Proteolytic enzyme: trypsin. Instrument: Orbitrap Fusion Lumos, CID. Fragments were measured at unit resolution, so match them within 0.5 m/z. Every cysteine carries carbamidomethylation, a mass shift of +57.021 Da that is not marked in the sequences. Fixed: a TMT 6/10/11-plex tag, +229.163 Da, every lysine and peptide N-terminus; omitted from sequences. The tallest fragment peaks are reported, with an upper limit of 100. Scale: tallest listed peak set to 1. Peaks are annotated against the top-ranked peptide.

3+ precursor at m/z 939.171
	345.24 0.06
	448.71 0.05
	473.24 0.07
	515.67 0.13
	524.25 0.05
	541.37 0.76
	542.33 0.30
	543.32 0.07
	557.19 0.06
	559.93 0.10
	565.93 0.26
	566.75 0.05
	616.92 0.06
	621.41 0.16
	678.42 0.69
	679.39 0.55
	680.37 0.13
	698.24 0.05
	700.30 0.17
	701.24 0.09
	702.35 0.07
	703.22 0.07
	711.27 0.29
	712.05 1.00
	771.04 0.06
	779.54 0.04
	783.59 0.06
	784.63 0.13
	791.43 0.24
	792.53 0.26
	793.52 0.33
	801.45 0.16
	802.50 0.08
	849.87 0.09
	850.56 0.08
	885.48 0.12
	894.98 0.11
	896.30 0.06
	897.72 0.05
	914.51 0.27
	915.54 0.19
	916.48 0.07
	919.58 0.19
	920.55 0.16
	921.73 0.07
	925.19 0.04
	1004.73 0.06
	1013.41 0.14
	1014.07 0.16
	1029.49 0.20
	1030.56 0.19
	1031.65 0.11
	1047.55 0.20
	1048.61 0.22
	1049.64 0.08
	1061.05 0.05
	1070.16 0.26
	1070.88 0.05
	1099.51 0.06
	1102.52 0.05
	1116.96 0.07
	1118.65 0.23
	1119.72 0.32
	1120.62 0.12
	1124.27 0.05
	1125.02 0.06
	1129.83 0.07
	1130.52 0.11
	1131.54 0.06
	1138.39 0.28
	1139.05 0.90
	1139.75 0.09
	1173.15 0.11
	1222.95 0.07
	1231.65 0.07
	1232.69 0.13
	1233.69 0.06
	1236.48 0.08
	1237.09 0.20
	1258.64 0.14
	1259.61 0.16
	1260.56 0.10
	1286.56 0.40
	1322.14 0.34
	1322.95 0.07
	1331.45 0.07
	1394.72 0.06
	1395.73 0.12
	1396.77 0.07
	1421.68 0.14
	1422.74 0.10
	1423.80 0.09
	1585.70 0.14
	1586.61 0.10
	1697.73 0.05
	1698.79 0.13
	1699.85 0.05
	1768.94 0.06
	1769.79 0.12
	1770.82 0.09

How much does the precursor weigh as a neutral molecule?
Result 2814.491 Da; calc: (m/z − 1.00728) × 3.

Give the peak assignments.
y(3) +VAR at 345.24 | y(5) +PV at 541.37 | y(6) +H at 678.42 | y(7) +I at 791.43 | y(8) +Q at 919.58 | y(9) +Q at 1047.55 | y(10) +A at 1118.65 | y(10) 2+ at 559.93 | y(11) +L at 1231.65 | y(12) +Y at 1394.72 | y(13) 2+ +Y at 779.54 | b(2) +QD at 473.24 | b(4) +NL at 700.30 | b(5) +T at 801.45 | b(6) +I at 914.51 | b(7) +D at 1029.49 | b(8) +T at 1130.52 | b(8) 2+ at 565.93 | b(9) +Q at 1258.64 | b(10) +Y at 1421.68 | b(12) +YL at 1697.73 | b(12) 2+ at 849.87 | b(13) +A at 1768.94 | b(15) 2+ +QQ at 1013.41 | b(17) 2+ +IH at 1138.39 | y(5) iso1 at 542.33 | b(4) iso1 at 701.24 | b(5) iso1 at 802.50 | b(6) iso1 at 915.54 | b(8) iso1 at 1131.54 | b(10) iso1 at 1422.74

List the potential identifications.
QDNLTIDTQYYLAQQIHPVVAR
Confidence in the match: very strong